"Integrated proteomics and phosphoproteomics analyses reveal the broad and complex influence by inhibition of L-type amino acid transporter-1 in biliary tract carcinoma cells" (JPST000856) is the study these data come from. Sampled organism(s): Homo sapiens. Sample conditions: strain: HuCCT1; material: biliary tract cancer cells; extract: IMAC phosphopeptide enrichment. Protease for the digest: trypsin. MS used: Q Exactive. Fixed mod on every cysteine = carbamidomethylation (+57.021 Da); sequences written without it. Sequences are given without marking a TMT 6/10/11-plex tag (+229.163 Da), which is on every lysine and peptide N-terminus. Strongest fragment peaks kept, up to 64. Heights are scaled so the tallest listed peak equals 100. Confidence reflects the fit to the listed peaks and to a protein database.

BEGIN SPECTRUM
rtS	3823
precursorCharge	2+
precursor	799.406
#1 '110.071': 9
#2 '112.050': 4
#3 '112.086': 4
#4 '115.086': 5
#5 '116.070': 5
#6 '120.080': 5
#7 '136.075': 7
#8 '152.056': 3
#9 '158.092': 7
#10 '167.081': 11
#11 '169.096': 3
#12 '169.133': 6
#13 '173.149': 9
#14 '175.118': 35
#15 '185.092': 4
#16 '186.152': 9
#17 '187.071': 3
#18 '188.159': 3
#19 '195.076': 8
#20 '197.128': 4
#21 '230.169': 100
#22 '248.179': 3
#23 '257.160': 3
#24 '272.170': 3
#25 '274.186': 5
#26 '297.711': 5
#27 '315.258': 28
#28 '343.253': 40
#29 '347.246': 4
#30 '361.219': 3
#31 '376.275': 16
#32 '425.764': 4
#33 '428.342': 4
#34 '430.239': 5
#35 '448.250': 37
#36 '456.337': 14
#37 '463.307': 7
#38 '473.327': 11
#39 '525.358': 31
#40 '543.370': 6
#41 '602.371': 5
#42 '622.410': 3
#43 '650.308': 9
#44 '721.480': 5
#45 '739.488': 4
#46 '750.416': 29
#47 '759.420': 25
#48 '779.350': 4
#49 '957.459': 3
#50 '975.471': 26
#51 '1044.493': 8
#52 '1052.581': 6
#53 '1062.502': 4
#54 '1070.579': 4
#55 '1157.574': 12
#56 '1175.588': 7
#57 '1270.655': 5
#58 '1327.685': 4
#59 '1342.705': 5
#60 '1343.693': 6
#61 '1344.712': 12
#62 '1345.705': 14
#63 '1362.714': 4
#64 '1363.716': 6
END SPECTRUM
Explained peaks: 112.09: imm(R-NH3), 158.09: y(1)-NH3, 169.13: internal-PV-CO, 175.12: y(1), 197.13: internal-PV, 230.17: whole tag, 257.16: y(2)-NH3, 274.19: y(2), 315.26: a(1), 343.25: b(1), 361.22: y(3), 428.34: a(2), 430.24: y(4)-H2O, 448.25: y(4), 456.34: b(2), 525.36: b(3)-H3PO4, 622.41: b(4)-H3PO4, 650.31: y(6), 721.48: b(5)-H3PO4, 750.42: p-H3PO4^2+, 779.35: y(7), 957.46: y(9)-H2O, 975.47: y(9), 1044.49: y(10)-H3PO4, 1052.58: b(8)-H3PO4, 1157.57: y(11)-H3PO4
Likeliest peptide: IIS(+79.97)PVESDSSVR, 0.99
Modified residues: phosphorylation on S3 | Formula: C62[13C]4H114N16[15N]O26P | Calculated mass: 1596.7963 Da | Share of listed intensity explained: 63% | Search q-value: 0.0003